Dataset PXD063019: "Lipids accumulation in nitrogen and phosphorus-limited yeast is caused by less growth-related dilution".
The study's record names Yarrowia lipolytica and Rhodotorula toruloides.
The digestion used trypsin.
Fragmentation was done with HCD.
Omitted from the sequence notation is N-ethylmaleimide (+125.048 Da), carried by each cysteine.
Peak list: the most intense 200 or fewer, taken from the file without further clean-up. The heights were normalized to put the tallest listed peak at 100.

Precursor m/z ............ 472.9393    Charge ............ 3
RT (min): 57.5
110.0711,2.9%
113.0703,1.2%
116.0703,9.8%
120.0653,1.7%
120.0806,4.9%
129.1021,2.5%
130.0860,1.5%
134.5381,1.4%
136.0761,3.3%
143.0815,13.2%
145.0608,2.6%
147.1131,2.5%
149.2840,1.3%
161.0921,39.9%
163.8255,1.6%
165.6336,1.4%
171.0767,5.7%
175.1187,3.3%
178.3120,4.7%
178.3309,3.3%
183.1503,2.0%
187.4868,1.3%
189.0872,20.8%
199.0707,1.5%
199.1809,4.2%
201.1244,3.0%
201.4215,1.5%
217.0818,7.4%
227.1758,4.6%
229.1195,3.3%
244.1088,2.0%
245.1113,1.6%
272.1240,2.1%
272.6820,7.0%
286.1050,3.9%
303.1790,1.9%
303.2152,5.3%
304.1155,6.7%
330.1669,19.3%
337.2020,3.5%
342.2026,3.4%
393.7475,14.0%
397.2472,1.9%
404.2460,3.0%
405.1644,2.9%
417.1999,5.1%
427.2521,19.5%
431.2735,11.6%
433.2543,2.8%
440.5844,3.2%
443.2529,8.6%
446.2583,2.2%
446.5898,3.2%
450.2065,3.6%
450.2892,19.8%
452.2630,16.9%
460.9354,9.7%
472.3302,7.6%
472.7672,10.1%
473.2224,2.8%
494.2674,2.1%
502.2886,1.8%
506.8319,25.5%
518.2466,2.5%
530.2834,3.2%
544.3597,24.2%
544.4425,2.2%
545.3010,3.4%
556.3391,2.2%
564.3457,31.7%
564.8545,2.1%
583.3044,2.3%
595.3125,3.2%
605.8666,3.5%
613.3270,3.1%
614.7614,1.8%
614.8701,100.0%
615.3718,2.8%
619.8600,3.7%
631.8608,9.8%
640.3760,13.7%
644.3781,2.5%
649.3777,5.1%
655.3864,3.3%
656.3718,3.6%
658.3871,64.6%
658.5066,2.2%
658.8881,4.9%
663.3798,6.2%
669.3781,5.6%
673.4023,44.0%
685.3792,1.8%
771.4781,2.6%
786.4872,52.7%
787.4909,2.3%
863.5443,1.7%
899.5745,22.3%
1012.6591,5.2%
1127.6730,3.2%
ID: TSTDLLLEIQRK
Match probability: 99%
Mods: none
Precursor error: -1.6 ppm
Share of listed intensity explained: 73%
Backbone bonds with an ion: 11 of 11
Observed mass: 1415.796 Da
Order not shown by the fragments: none
Assignments:
y10^2 614.8701
y11^2 658.3871
y6 786.4872
y5 673.4023
a2 161.0921
y9^2 564.3457
y8^2 506.8319
y4 544.3597
y7 899.5745
b2 189.0872
y7^2 450.2892
internal TDL 330.1669
y6^2 393.7475
y3 431.2735
internal TDLL 443.2529
internal TD 217.0818
y4^2 272.6820
internal STD 304.1155
b2-H2O 171.0767
y2 303.2152
y8 1012.6591
internal STDL 417.1999
y11-H2O^2 649.3777
y11^2+i 658.8881
internal LL 227.1758
internal LL-CO 199.1809
internal STD-H2O 286.1050
y5-NH3 656.3718
y10-H2O^2 605.8666
y5^2 337.2020
internal DLL 342.2026
internal DL 229.1195
y5-H2O 655.3864
y9 1127.6730
b6-H2O 613.3270
internal DL-CO 201.1244
b4 405.1644
y10^2+i 615.3718
b5 518.2466
y1 147.1131
y1-H2O 129.1021
y6+i 787.4909
b3-H2O 272.1240
y1-NH3 130.0860
internal TD-H2O 199.0707